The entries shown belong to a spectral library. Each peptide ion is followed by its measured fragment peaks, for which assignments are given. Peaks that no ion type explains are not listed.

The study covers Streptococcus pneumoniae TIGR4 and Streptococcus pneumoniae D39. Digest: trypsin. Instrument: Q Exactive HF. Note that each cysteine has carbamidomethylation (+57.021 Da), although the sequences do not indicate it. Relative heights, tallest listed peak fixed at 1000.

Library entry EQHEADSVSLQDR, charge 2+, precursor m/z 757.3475
m/z:110.071 | int:842 | label:imm H
m/z:158.093 | int:71 | label:y1-NH3
m/z:175.119 | int:488 | label:y1
m/z:239.114 | int:192 | label:int HE-CO
m/z:240.099 | int:66 | label:b2-H2O
m/z:249.098 | int:211 | label:int HE-H2O
m/z:267.108 | int:313 | label:int HE
m/z:377.155 | int:437 | label:b3-H2O
m/z:395.166 | int:310 | label:b3
m/z:418.198 | int:64 | label:y3
m/z:453.170 | int:67 | label:int HEAD
m/z:506.197 | int:321 | label:b4-H2O
m/z:524.206 | int:119 | label:b4
m/z:531.282 | int:110 | label:y4
m/z:618.318 | int:279 | label:y5
m/z:620.291 | int:62 | label:y11-NH3²⁺
m/z:628.793 | int:376 | label:y11²⁺
m/z:683.828 | int:62 | label:y12-H2O²⁺
m/z:692.265 | int:102 | label:b6-H2O
m/z:748.344 | int:118 | label:prec-H2O²⁺
m/z:804.413 | int:581 | label:y7
m/z:919.436 | int:363 | label:y8
m/z:972.487 | int:82 | label:y9-H2O
m/z:990.484 | int:1000 | label:y9
m/z:1101.501 | int:67 | label:y10-H2O
m/z:1102.500 | int:71 | label:y10-NH3
m/z:1119.540 | int:601 | label:y10
m/z:1256.589 | int:126 | label:y11
Assignment confidence: confident

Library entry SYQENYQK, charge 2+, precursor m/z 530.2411
m/z:87.056 | int:45 | label:imm N
m/z:101.072 | int:146 | label:imm Q
m/z:129.102 | int:130 | label:y1-H2O
m/z:136.076 | int:306 | label:imm Y
m/z:223.108 | int:1000 | label:a2
m/z:251.101 | int:61 | label:b2
m/z:396.188 | int:37 | label:y6-H2O²⁺
m/z:438.234 | int:49 | label:y3
m/z:490.193 | int:44 | label:b4-H2O
m/z:552.274 | int:64 | label:y4
m/z:663.301 | int:30 | label:y5-H2O
m/z:681.321 | int:64 | label:y5
m/z:809.374 | int:36 | label:y6
Assignment confidence: confident

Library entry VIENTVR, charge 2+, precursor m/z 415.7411
m/z:72.081 | int:736 | label:imm V
m/z:86.095 | int:1000 | label:imm L/I
m/z:112.087 | int:84 | label:imm R-NH3
m/z:158.092 | int:88 | label:y1-NH3
m/z:175.118 | int:410 | label:y1
m/z:185.165 | int:773 | label:a2
m/z:213.159 | int:116 | label:b2
m/z:274.187 | int:158 | label:y2
m/z:375.232 | int:75 | label:y3
m/z:489.276 | int:141 | label:y4
m/z:600.303 | int:60 | label:y5-H2O
m/z:618.320 | int:333 | label:y5
Assignment confidence: confident